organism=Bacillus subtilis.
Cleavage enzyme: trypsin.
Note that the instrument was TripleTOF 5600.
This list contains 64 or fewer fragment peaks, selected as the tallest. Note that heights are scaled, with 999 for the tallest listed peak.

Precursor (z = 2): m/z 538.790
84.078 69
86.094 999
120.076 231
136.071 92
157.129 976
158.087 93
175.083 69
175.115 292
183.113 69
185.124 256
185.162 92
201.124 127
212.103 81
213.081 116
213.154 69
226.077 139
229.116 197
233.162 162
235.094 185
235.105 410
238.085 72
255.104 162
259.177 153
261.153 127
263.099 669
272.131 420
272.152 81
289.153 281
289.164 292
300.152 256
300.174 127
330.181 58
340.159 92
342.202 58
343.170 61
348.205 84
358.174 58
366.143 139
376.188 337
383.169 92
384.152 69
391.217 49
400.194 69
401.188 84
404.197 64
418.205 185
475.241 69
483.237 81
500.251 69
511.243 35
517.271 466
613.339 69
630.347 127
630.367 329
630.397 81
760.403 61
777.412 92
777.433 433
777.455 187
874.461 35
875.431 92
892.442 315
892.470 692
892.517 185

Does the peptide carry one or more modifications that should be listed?
No reportable modification.

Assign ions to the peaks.
289.164: y2 +NR
418.205: y3 +E
517.271: y4 +V
630.347: y5 +L
777.433: y6 +F
892.442: y7 +D
300.152: b3 +AID
272.131: y2-NH3
400.194: y3-H2O
500.251: y4-NH3
613.339: y5-NH3
760.403: y6-NH3
875.431: y7-NH3
342.202: internal-LVE
376.188: internal-IDF
86.094: L/I immonium

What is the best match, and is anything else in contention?
1) AIDFLVENR - 99%

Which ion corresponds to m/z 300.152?
For m/z 300.152, the assignment is b3: the first 3 residues (AID), charge 1+.